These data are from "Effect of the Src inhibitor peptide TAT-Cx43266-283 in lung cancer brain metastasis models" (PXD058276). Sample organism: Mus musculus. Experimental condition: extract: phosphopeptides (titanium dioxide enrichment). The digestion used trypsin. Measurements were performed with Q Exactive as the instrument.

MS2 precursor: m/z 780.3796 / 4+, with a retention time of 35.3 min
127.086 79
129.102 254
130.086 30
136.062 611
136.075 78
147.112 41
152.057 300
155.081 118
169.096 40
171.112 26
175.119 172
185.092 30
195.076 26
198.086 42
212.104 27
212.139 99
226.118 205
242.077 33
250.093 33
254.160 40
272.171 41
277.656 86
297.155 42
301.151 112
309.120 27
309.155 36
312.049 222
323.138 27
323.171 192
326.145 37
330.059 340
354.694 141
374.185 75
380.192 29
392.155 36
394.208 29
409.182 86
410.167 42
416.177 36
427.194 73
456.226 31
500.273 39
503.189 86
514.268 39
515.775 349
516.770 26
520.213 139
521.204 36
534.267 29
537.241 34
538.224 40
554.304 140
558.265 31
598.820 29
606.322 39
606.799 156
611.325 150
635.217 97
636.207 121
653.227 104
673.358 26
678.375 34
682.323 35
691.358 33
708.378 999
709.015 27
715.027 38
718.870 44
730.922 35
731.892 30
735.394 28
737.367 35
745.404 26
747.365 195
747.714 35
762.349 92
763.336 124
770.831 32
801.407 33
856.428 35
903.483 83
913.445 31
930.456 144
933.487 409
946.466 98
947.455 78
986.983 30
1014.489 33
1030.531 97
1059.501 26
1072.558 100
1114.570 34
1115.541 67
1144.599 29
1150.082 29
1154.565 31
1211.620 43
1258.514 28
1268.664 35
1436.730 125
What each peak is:
175.119  y1
554.304  y5
277.656  y5^2
611.325  y6
708.378  y7
354.694  y7^2
933.487  y9
515.775  y10^2
1072.558  y21^2
653.227  b5
691.358  y7-NH3
212.104  b2-H2O
427.194  b4-H3PO4
635.217  b5-H2O
636.207  b5-NH3
226.118  internal PAG
297.155  internal QPA
309.155  internal GGPP
323.171  internal PPQ
380.192  internal PPQG
394.208  internal PPAQ
534.267  internal PPPQGG
Match: QTS[+79.9663]QQPAGPPAQQRPPPQGGPPQPGPGPQR (55%); or QT[+79.9663]SQQPAGPPAQQRPPPQGGPPQPGPGPQR (30%)
From protein: Synapsin-1 (Syn1, O88935) | Neutral mass: 3117.489 Da